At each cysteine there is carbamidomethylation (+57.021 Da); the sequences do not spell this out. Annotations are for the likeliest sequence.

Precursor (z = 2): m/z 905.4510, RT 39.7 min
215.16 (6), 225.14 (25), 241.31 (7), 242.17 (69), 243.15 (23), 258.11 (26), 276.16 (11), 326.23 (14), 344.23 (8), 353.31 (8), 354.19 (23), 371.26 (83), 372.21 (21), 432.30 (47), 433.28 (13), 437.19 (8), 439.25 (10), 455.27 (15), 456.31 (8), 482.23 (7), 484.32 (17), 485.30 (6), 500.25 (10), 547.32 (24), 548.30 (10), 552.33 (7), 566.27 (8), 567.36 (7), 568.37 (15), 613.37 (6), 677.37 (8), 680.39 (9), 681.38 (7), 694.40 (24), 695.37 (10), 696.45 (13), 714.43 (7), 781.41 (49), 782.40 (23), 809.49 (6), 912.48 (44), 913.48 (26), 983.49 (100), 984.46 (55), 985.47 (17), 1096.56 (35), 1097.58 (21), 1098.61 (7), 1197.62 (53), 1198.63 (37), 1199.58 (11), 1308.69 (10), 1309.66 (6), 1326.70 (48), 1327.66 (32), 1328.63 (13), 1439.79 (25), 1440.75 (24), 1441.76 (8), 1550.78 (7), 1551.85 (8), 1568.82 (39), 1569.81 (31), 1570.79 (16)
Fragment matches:
mz,ion
276.16,y2
432.30,y4
547.32,y5
694.40,y6
781.41,y7
912.48,y8
983.49,y9
1096.56,y10
1197.62,y11
1326.70,y12
1439.79,y13
1568.82,y14
242.17,b2
371.26,b3
484.32,b4
613.37,b5
714.43,b6
258.11,y2-H2O
677.37,y6-NH3
1308.69,y12-H2O
1550.78,y14-H2O
1551.85,y14-NH3
225.14,b2-NH3
353.31,b3-H2O
354.19,b3-NH3
696.45,b6-H2O
809.49,b7-H2O
372.21,b3 13C
433.28,y4 13C
485.30,b4 13C
548.30,y5 13C
695.37,y6 13C
782.40,y7 13C
913.48,y8 13C
984.46,y9 13C
1097.58,y10 13C
1198.63,y11 13C
1327.66,y12 13C
1440.75,y13 13C
1569.81,y14 13C
Likeliest peptide: LQELETIAMSFDGVEK - 99%
Error: +0.5 ppm | Explained intensity: 82% | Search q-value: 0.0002 | Neutral mass: 1808.887 Da | Order taken from the database: L1-Q2, G13-V14, E15-K16

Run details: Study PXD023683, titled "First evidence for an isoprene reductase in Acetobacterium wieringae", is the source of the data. Sample conditions: organism: enrichment culture (Acetobacterium wieringae and Comamonas sp.); material: cells; medium: H2/bicarbonate minimal medium; treatment: isoprene; time: 10 days. Peptides were generated by digestion with trypsin. Data were collected with HCD fragmentation on Orbitrap Fusion Lumos. Low-resolution MS/MS; allow 0.5 m/z on fragment masses.